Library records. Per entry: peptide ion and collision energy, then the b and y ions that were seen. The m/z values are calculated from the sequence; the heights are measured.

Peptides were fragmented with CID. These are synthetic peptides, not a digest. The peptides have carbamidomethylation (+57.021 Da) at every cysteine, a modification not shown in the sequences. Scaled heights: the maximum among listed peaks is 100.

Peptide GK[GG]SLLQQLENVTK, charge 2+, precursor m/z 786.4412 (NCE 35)
248.1605[21] "y_2", 300.1666[30] "b_2", 347.2289[14] "y_3", 352.2029[3] "y_6 2+", 371.2163[10] "b_6 2+",
387.1987[15] "b_3", 416.2322[5] "y_7 2+", 435.2456[4] "b_7 2+", 461.2718[53] "y_4", 480.2614[3] "y_8 2+",
491.7876[3] "b_8 2+", 500.2827[40] "b_4", 536.8035[3] "y_9 2+", 556.3090[10] "b_9 2+", 590.3144[57] "y_5",
593.3455[8] "y_10 2+", 613.3668[70] "b_5", 636.8615[20] "y_11 2+", 703.3985[50] "y_6", 713.3884[24] "b_12 2+",
741.4254[56] "b_6", 757.9305[95] "y_12 2+", 831.4570[54] "y_7", 869.4839[39] "b_7", 959.5156[100] "y_8",
982.5680[38] "b_8", 1072.5997[89] "y_9", 1111.6106[44] "b_9", 1185.6837[45] "y_10", 1225.6536[16] "b_10",
1272.7158[99] "y_11", 1324.7219[44] "b_11", 1425.7697[29] "b_12"

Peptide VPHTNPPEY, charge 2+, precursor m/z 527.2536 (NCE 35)
182.0812[26] "y_1", 311.1237[2] "y_2", 323.6690[6] "b_6 2+", 334.1874[3] "b_3", 372.1954[12] "b_7 2+",
408.1765[14] "y_3", 435.2350[3] "b_4", 436.7167[54] "b_8 2+", 477.7194[4] "y_8 2+", 505.2293[100] "y_4",
549.2780[61] "b_5", 619.2722[3] "y_5", 646.3307[12] "b_6", 720.3199[1] "y_6", 743.3835[6] "b_7",
872.4261[60] "b_8"

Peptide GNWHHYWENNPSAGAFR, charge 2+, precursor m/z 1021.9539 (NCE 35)
322.1874[2] "y_2", 358.1510[1] "b_3", 393.2245[3] "y_3", 450.2459[14] "y_4", 467.2305[10] "y_9 2+",
495.2099[18] "b_4", 521.2831[5] "y_5", 608.3151[5] "y_6", 624.7914[1] "y_11 2+", 632.2688[33] "b_5",
669.7736[2] "b_10 2+", 705.3679[56] "y_7", 706.3231[21] "y_12 2+", 761.8160[3] "b_12 2+", 774.8525[22] "y_13 2+",
795.3322[50] "b_6", 797.3345[4] "b_13 2+", 819.4108[23] "y_8", 825.8453[9] "b_14 2+", 843.3820[49] "y_14 2+",
861.3638[2] "b_15 2+", 933.4537[42] "y_9", 934.8980[18] "b_16 2+", 936.4217[26] "y_15 2+", 981.4114[22] "b_7",
993.4431[3] "y_16 2+", 1062.4963[41] "y_10", 1110.4540[19] "b_8", 1224.4969[14] "b_9", 1248.5756[100] "y_11",
1338.5399[34] "b_10", 1411.6389[93] "y_12", 1435.5927[3] "b_11", 1522.6246[2] "b_12", 1548.6979[75] "y_13",
1593.6617[7] "b_13", 1650.6832[2] "b_14", 1685.7567[3] "y_14", 1721.7203[3] "b_15", 1868.7888[5] "b_16"

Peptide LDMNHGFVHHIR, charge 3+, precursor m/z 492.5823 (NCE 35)
175.1190[3] "y_1", 213.1346[6] "y_3 2+", 229.1183[8] "b_2", 281.6641[14] "y_4 2+", 288.2030[6] "y_2",
331.1983[3] "y_5 2+", 360.1588[1] "b_3", 404.7325[9] "y_6 2+", 425.2619[28] "y_3", 433.2432[22] "y_7 2+",
457.7131[1] "b_8 2+", 474.2017[3] "b_4", 501.7727[19] "y_8 2+", 526.2426[14] "b_9 2+", 558.7941[17] "y_9 2+",
562.3209[16] "y_4", 594.7720[4] "b_10 2+", 611.2606[4] "b_5", 624.3144[100] "y_10 2+", 651.3140[3] "b_11 2+",
661.3893[5] "y_5", 668.2820[1] "b_6", 681.8278[96] "y_11 2+", 808.4576[2] "y_6", 815.3505[3] "b_7",
865.4791[6] "y_7", 914.4189[7] "b_8", 1051.4778[2] "b_9"

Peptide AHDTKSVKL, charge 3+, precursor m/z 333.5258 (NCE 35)
132.1019[10] "y_1", 209.1033[11] "b_2", 223.6523[4] "y_4 2+", 260.1969[8] "y_2", 277.1401[9] "b_5 2+",
287.6998[5] "y_5 2+", 320.6561[3] "b_6 2+", 324.1302[100] "b_3", 338.2236[5] "y_6 2+", 359.2653[3] "y_3",
370.1903[3] "b_7 2+", 395.7371[9] "y_7 2+", 425.1779[15] "b_4", 434.2378[28] "b_8 2+", 446.2973[26] "y_4",
464.2665[12] "y_8 2+", 553.2729[5] "b_5"

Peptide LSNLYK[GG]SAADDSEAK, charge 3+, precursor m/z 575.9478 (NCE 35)
201.1234[6] "b_2", 218.1499[5] "y_2", 315.1663[15] "b_3", 347.1925[2] "y_3", 368.1614[6] "y_7 2+",
403.6800[6] "y_8 2+", 417.2294[5] "b_6 2+", 428.2504[20] "b_4", 434.2245[7] "y_4", 447.1960[9] "y_9 2+",
460.7455[9] "b_7 2+", 496.2640[17] "b_8 2+", 531.7825[8] "b_9 2+", 549.2515[15] "y_5", 568.2650[24] "y_10 2+",
589.2960[3] "b_10 2+", 591.3137[21] "b_5", 646.8095[5] "b_11 2+", 649.7966[76] "y_11 2+", 664.2784[42] "y_6",
690.3255[3] "b_12 2+", 706.3386[20] "y_12 2+", 735.3156[100] "y_7", 754.8468[11] "b_13 2+", 763.3601[90] "y_13 2+",
790.3654[6] "b_14 2+", 806.3527[26] "y_8", 806.8761[29] "y_14 2+", 833.4516[8] "b_6", 893.3847[15] "y_9",
920.4836[3] "b_7", 991.5207[3] "b_8"

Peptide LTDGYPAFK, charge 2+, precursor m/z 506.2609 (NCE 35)
215.1390[25] "b_2", 294.1812[2] "y_2", 330.1660[3] "b_3", 341.6816[1] "y_6 2+", 387.1874[4] "b_4",
399.1951[3] "y_7 2+", 449.7189[7] "y_8 2+", 462.2711[19] "y_4", 550.2507[7] "b_5", 625.3344[6] "y_5",
682.3559[17] "y_6", 718.3406[2] "b_7", 797.3828[100] "y_7", 865.4091[4] "b_8", 898.4305[12] "y_8"

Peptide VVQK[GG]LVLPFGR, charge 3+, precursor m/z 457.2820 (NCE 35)
199.1441[6] "b_2", 232.1404[1] "y_2", 238.6344[27] "y_4 2+", 295.1765[18] "y_5 2+", 327.2027[6] "b_3",
341.7159[3] "b_5 2+", 379.2088[5] "y_3", 391.2502[32] "b_6 2+", 447.7922[69] "b_7 2+", 476.2616[100] "y_4",
496.3186[2] "b_8 2+", 522.3217[4] "y_8 2+", 569.3406[2] "b_4", 586.3510[24] "y_9 2+", 589.3456[21] "y_5",
682.4246[5] "b_5", 688.4141[3] "y_6", 781.4930[14] "b_6", 894.5771[7] "b_7"

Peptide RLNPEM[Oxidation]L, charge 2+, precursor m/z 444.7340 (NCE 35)
132.1019[6] "y_1", 270.1924[6] "b_2", 279.1373[28] "y_2", 305.6690[2] "b_5 2+", 379.1867[100] "b_6 2+",
384.2354[72] "b_3", 408.1799[7] "y_3", 481.2881[1] "b_4", 505.2327[49] "y_4", 610.3307[37] "b_5",
619.2756[4] "y_5", 757.3661[45] "b_6"

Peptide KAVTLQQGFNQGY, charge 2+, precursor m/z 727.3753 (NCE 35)
239.1026[3] "y_2", 299.2078[19] "b_3", 367.1612[10] "y_3", 385.2320[2] "b_7 2+", 400.2554[11] "b_4",
481.2041[22] "y_4", 487.2769[2] "b_9 2+", 513.3395[52] "b_5", 544.2984[10] "b_10 2+", 608.3276[100] "b_11 2+",
628.2725[31] "y_5", 636.8384[52] "b_12 2+", 641.3981[51] "b_6", 685.2940[27] "y_6", 769.4567[50] "b_7",
813.3526[44] "y_7", 826.4781[15] "b_8", 941.4112[52] "y_8", 973.5466[71] "b_9", 1054.4952[15] "y_9",
1087.5895[38] "b_10", 1155.5430[40] "y_10", 1215.6481[6] "b_11", 1254.6113[5] "y_11", 1272.6696[2] "b_12"